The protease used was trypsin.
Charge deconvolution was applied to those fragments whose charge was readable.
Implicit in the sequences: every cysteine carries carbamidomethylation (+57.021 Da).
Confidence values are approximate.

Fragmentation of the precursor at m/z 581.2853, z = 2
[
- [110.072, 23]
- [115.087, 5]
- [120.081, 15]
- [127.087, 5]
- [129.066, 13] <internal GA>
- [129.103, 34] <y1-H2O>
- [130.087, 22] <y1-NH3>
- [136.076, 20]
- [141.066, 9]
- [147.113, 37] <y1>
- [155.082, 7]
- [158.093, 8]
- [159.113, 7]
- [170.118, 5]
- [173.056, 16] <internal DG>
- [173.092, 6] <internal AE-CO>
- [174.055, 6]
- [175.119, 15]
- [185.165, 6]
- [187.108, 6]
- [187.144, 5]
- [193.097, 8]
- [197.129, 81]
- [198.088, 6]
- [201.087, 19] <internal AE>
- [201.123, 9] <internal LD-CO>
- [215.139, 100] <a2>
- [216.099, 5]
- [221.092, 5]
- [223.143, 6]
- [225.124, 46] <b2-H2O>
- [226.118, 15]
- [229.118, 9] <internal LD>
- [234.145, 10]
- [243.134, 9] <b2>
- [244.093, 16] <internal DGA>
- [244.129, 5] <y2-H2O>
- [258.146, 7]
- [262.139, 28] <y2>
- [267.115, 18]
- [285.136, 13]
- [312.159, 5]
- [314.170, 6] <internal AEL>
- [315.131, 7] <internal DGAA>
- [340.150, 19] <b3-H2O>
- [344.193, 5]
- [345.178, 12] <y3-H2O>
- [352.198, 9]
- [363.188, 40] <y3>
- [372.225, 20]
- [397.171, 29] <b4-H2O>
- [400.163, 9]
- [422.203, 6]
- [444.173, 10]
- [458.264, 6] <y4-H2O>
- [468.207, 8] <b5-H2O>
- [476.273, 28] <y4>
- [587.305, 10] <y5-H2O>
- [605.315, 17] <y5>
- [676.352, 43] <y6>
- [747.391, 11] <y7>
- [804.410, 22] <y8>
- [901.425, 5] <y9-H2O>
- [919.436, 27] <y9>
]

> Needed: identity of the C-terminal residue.
Lysine, i.e. K.

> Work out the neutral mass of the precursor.
It is 1160.556 Da, since (m/z − 1.00728) × 2 gives that value.

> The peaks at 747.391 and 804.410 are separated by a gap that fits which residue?
The separation is 57.019, consistent with glycine (G) at residue mass 57.021.

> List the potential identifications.
- ELDGAAELTDK: 99%

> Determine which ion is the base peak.
m/z 215.139 is a2: the first 2 residues (EL), charge 1+, minus CO.